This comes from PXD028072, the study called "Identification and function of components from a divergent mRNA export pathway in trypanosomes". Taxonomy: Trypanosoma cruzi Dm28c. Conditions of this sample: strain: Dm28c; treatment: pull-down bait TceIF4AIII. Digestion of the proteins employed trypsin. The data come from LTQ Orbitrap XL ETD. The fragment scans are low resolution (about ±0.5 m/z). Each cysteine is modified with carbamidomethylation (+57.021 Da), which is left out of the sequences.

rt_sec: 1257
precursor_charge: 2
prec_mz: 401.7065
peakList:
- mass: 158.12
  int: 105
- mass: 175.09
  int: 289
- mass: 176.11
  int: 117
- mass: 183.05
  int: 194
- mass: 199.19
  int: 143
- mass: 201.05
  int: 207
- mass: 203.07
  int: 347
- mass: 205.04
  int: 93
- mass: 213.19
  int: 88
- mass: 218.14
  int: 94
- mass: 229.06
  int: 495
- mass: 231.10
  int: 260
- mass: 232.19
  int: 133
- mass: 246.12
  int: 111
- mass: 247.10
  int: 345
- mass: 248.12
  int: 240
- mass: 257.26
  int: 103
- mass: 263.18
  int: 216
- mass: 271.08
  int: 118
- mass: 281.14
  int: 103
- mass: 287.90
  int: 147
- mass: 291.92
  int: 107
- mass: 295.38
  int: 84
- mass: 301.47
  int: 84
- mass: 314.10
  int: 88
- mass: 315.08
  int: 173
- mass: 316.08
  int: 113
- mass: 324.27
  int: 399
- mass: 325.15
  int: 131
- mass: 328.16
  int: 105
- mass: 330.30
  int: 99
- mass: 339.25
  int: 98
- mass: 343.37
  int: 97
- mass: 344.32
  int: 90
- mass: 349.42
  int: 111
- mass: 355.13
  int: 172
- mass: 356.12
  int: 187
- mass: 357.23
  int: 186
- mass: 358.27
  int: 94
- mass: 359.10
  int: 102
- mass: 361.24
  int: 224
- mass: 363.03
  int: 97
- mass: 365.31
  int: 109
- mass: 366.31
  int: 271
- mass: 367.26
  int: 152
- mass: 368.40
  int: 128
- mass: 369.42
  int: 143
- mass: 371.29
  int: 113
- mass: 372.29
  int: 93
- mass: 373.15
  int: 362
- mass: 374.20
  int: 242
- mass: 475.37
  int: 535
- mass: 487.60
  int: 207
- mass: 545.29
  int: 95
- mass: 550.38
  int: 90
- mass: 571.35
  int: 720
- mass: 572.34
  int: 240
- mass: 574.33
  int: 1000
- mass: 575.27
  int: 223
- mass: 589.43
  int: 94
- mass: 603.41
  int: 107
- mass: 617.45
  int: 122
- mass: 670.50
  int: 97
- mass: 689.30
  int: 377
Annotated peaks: y1 = 175.09 | y2 = 232.19 | y3 = 361.24 | y4 = 475.37 | y5 = 574.33 | y6 = 689.30 | b2 = 229.06 | b3 = 328.16 | b5 = 571.35 | y1-NH3 = 158.12 | b5 13C = 572.34 | y5 13C = 575.27
Best hit: IDVNEGR
Est. probability: 0.95
Modified residues: none
Molecular formula: C32H55N11O13
Calculated monoisotopic mass: 801.3981 Da
Mass error: +0.5 ppm
Bond coverage: 6 of 6
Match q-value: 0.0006
Precursor neutral mass: 801.398 Da
Residues whose order the peaks leave open: none